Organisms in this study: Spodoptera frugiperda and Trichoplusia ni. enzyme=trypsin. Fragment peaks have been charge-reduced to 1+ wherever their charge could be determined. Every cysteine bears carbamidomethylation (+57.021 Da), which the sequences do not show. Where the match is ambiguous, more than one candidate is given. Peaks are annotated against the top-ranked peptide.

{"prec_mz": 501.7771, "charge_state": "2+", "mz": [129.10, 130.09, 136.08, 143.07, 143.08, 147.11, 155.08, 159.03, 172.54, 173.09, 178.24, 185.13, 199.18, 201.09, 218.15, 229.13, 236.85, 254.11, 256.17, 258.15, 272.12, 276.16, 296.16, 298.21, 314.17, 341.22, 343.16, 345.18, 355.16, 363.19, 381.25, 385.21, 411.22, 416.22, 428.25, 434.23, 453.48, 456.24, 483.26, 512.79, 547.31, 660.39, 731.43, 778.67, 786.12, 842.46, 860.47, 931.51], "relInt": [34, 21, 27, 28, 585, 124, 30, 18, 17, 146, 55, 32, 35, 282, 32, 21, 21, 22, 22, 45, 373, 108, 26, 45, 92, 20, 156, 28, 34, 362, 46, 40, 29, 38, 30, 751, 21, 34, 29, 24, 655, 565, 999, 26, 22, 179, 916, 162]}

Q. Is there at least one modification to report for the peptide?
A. No, nothing to report.

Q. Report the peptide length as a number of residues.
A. It contains 10 residues.

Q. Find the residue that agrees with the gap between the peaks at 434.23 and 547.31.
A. Observed 113.08, residue mass 113.08, matched to leucine or isoleucine (L/I).

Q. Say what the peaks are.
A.
129.10 y1-18
130.09 y1-17
143.08 b2
147.11 y1
173.09 AE-28 internal
185.13 AL internal
201.09 AE internal
254.11 b3-18
258.15 y2-18
272.12 b3
276.16 y2
296.16 EAL-18 internal
298.21 ALI internal
314.17 EAL internal
343.16 b4
345.18 y3-18
363.19 y3
385.21 AEAL internal
416.22 y4-18
428.25 a5
434.23 y4
456.24 b5
547.31 y5
660.39 y6
731.43 y7
842.46 y8-18
860.47 y8
931.51 y9

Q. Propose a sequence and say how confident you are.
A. AAEALIASEK
Conf.: 0.99

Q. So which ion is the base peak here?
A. The ion observed at m/z 731.43 is y7. It represents the last 7 residues (ALIASEK), charge 1+.

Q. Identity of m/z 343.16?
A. The annotation at m/z 343.16 is b4, which stands for the first 4 residues (AAEA), charge 1+.